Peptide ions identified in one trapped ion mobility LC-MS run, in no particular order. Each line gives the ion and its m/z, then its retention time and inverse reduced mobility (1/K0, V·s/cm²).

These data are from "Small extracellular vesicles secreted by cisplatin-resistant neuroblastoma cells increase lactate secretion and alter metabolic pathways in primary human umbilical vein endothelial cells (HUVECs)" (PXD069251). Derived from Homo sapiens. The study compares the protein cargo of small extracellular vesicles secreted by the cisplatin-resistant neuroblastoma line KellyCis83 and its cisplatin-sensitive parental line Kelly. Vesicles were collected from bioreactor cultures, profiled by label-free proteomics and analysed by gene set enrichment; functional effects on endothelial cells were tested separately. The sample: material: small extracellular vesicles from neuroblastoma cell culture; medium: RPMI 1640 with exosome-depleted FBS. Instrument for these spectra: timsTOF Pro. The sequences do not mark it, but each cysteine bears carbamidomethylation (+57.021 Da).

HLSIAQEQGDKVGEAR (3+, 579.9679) RT 12.5 min; 1/K0 = 0.907
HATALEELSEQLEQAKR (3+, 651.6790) RT 33.4 min; 1/K0 = 0.952
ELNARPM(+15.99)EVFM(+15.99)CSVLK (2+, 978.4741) RT 30.2 min; 1/K0 = 1.187
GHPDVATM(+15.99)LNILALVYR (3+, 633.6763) RT 49.9 min; 1/K0 = 0.933
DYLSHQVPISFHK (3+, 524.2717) RT 27.0 min; 1/K0 = 0.816
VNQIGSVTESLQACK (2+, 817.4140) RT 27.5 min; 1/K0 = 1.057
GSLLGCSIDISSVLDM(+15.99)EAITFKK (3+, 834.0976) RT 52.2 min; 1/K0 = 1.067
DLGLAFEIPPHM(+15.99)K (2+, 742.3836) RT 37.3 min; 1/K0 = 1.075
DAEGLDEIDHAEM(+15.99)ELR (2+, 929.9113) RT 34.6 min; 1/K0 = 1.169
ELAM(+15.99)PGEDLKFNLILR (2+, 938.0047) RT 42.7 min; 1/K0 = 1.155
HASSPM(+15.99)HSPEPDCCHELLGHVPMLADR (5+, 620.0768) RT 27.4 min; 1/K0 = 0.941
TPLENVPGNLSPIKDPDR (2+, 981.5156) RT 31.1 min; 1/K0 = 1.161
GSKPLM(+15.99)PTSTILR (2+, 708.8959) RT 19.8 min; 1/K0 = 0.989
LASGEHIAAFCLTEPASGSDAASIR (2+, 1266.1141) RT 34.4 min; 1/K0 = 1.276
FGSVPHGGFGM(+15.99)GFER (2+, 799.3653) RT 25.5 min; 1/K0 = 1.038
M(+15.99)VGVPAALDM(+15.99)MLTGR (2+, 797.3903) RT 46.7 min; 1/K0 = 1.023
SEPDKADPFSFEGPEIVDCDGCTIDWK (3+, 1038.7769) RT 45.4 min; 1/K0 = 0.993
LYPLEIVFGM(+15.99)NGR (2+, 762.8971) RT 51.0 min; 1/K0 = 1.026
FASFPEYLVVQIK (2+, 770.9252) RT 49.6 min; 1/K0 = 1.044
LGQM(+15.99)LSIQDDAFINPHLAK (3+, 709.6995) RT 37.4 min; 1/K0 = 0.965
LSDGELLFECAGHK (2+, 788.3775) RT 29.3 min; 1/K0 = 1.092
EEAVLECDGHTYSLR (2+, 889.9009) RT 24.3 min; 1/K0 = 1.107
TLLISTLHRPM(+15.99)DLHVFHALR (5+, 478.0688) RT 32.9 min; 1/K0 = 0.814
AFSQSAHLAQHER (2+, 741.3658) RT 9.7 min; 1/K0 = 1.048
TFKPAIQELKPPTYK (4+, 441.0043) RT 26.4 min; 1/K0 = 0.804
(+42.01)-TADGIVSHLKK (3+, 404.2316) RT 17.4 min; 1/K0 = 0.721
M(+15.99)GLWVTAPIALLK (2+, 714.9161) RT 53.3 min; 1/K0 = 1.016
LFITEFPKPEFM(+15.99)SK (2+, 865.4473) RT 39.1 min; 1/K0 = 1.138
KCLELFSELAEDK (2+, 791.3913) RT 35.1 min; 1/K0 = 1.052
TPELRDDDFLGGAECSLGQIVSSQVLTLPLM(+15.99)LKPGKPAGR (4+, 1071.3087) RT 56.4 min; 1/K0 = 1.167
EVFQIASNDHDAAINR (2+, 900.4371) RT 23.9 min; 1/K0 = 1.118
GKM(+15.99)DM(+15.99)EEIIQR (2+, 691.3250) RT 12.0 min; 1/K0 = 0.971
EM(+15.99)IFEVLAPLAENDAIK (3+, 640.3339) RT 52.3 min; 1/K0 = 0.941
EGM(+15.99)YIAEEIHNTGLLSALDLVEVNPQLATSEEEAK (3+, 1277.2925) RT 55.8 min; 1/K0 = 1.158
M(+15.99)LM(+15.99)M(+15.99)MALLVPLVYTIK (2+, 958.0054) RT 57.7 min; 1/K0 = 1.157
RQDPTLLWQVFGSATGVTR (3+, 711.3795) RT 49.8 min; 1/K0 = 0.872
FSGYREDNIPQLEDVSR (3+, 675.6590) RT 30.0 min; 1/K0 = 0.848
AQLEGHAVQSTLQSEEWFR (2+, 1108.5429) RT 35.0 min; 1/K0 = 1.227
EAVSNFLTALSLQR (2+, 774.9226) RT 48.7 min; 1/K0 = 1.044
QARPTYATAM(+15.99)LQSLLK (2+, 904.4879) RT 33.3 min; 1/K0 = 1.134
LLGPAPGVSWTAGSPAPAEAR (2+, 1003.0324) RT 36.6 min; 1/K0 = 1.162
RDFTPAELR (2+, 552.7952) RT 18.0 min; 1/K0 = 0.907
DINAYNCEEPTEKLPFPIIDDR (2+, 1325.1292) RT 44.3 min; 1/K0 = 1.319
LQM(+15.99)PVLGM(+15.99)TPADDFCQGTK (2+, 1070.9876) RT 32.2 min; 1/K0 = 1.170
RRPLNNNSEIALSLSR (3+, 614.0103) RT 20.4 min; 1/K0 = 0.838
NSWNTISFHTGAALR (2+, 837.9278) RT 30.8 min; 1/K0 = 1.069
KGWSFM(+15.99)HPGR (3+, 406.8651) RT 13.2 min; 1/K0 = 0.708
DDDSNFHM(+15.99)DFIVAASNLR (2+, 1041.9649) RT 39.3 min; 1/K0 = 1.189
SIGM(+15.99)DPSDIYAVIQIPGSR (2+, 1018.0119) RT 46.5 min; 1/K0 = 1.153
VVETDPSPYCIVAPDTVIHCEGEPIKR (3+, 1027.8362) RT 34.7 min; 1/K0 = 1.030
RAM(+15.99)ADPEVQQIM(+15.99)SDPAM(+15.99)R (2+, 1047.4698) RT 17.2 min; 1/K0 = 1.166
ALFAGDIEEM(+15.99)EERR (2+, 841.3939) RT 24.8 min; 1/K0 = 1.127
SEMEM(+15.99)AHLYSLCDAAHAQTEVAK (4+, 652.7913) RT 28.4 min; 1/K0 = 0.946
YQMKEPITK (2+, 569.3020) RT 13.1 min; 1/K0 = 0.878
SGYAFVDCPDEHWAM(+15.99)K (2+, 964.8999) RT 28.5 min; 1/K0 = 1.198
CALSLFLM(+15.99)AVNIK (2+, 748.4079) RT 54.1 min; 1/K0 = 1.057
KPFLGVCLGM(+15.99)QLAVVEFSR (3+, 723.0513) RT 47.3 min; 1/K0 = 0.898
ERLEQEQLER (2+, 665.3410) RT 12.2 min; 1/K0 = 0.947
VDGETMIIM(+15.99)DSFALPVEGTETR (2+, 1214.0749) RT 48.8 min; 1/K0 = 1.281
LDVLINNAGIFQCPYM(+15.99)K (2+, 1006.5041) RT 44.6 min; 1/K0 = 1.179
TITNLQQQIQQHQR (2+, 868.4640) RT 19.7 min; 1/K0 = 1.085
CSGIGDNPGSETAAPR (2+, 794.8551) RT 14.6 min; 1/K0 = 1.005
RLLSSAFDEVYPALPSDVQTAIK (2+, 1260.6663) RT 45.8 min; 1/K0 = 1.359
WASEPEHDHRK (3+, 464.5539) RT 8.3 min; 1/K0 = 0.743
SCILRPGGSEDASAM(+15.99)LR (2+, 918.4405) RT 20.5 min; 1/K0 = 1.123
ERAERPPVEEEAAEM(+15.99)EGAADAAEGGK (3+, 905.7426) RT 18.2 min; 1/K0 = 0.958
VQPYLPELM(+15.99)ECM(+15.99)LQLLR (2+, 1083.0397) RT 48.7 min; 1/K0 = 1.223